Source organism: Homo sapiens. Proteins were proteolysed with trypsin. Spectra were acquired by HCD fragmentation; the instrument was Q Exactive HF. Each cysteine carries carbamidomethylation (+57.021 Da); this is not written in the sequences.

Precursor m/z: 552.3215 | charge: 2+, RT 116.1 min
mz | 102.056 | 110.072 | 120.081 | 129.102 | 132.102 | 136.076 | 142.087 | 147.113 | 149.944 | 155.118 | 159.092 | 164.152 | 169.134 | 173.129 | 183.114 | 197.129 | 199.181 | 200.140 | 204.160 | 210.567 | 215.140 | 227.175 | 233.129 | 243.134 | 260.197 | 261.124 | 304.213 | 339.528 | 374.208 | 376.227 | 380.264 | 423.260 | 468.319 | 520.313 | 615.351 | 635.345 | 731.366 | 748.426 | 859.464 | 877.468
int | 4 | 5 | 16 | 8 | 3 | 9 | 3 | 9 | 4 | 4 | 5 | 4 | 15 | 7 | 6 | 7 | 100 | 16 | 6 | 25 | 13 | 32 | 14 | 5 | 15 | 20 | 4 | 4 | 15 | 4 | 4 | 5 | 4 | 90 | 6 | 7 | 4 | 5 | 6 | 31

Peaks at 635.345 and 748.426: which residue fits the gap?
The gap is 113.081, which matches leucine or isoleucine (L/I), residue mass 113.084.

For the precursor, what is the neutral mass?
The m/z less the proton mass (1.00728), all multiplied by 2, is 1102.628 Da.

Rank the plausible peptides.
LLEIDPYLK
Probability: 99%

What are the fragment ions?
102.056  imm E
129.102  y1-H2O
136.076  imm Y
147.113  y1
199.181  a2
215.140  int(LE-CO)
227.175  b2
233.129  int(PY-CO)
243.134  int(LE)
260.197  y2
261.124  int(PY)
374.208  int(PYL)
423.260  y3
520.313  y4
635.345  y5
748.426  y6
859.464  y7-H2O
877.468  y7